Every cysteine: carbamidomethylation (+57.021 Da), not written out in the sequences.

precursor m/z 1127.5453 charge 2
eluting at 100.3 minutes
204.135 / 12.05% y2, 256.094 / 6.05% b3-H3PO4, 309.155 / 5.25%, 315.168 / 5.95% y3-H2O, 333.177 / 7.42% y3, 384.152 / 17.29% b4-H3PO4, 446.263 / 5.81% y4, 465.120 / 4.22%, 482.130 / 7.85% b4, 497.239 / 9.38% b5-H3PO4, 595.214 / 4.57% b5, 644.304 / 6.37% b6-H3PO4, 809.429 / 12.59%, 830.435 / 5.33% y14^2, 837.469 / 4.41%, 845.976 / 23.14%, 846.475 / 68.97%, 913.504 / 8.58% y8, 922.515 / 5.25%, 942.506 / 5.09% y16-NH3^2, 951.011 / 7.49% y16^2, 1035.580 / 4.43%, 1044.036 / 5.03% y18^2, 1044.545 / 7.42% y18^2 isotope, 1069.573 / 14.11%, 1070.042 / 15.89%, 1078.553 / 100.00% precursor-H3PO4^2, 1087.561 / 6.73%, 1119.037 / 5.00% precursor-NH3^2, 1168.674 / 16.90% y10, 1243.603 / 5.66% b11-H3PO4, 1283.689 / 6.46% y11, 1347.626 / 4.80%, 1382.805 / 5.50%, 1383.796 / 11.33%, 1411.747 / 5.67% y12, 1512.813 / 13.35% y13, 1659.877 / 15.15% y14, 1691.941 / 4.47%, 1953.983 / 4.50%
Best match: S[Phospho]GEQIFTQDVRPEQLLEGK (99%)
Molecular formula: C94H153N26O36P; Monoisotopic mass: 2253.0678 Da; Precursor mass error: +3.6 ppm; Backbone bonds with an ion: 12 of 18; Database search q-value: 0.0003; Organism: Homo sapiens; Observed mass: 2253.076 Da

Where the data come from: Organism of origin: Homo sapiens. Sample details: strain: Jurkat (CD22BBz CAR clone) co-incubated with NALM6; material: cells; time: 15 min co-incubation; extract: phosphopeptides (TiO2 and Fe-NTA enrichment); fraction: high pH fraction 11. Protein digestion was performed with trypsin. The instrument in this experiment was Q Exactive HF-X; ions were fragmented by HCD.